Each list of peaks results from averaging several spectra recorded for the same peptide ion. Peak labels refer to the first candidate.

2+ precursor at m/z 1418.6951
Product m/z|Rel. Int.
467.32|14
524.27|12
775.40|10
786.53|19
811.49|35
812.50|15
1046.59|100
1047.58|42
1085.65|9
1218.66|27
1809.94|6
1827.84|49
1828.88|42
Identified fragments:
786.53  y7
1046.59  y9
1218.66  y11
1827.84  y16
811.49  b8
1809.94  y16-18
812.50  b8+i
1047.58  y9+i
1828.88  y16+i
Putative IDs:
#1 VASSGYFVVVPDLFHGDPYAPENVEK (confidence 60%)

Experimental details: The material is from Zea mays. Fragmentation = HCD. Low-resolution MS/MS; allow 0.5 m/z on fragment masses.